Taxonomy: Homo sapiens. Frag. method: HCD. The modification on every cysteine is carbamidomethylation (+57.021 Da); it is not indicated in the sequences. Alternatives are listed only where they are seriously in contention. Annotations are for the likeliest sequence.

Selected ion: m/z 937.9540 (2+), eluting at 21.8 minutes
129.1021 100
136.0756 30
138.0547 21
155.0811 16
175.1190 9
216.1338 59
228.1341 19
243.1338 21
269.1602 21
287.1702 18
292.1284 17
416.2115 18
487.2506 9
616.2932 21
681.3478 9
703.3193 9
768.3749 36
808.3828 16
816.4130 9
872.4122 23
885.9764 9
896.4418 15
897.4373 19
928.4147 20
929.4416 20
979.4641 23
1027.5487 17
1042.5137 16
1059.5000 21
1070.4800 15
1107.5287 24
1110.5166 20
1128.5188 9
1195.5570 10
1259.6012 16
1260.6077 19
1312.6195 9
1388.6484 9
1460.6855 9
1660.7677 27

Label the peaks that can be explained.
- 216.1338: b2
- 768.3749: y6
- 136.0756: imm. Y
- 1107.5287: b10
- 979.4641: b9
- 872.4122: b15++
- 243.1338: y2-H2O
- 1059.5000: y8
- 616.2932: b6
- 269.1602: b3-H2O
- 929.4416: parent-NH3++
- 1260.6077: y10 13C
- 287.1702: b3
- 416.2115: b4
- 292.1284: YQ internal
- 1259.6012: y10
- 896.4418: y7
- 703.3193: b7
- 816.4130: b8
- 487.2506: b5
- 681.3478: y5
- 1388.6484: y11

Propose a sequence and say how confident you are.
SKAEAESLYQSKYEEL
P(correct): 99%
Runners-up: none

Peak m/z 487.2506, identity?
The ion b5 gives the peak at m/z 487.2506; it corresponds to the first 5 residues (SKAEA), charge 1+.

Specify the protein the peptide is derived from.
Keratin, type II cytoskeletal 1 (KRT1, P04264), residues 365 to 380.

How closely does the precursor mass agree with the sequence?
Referenced to the computed m/z of 937.9545, the error is -0.6 ppm.

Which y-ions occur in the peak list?
y5, y6, y7, y8, y10 and y11.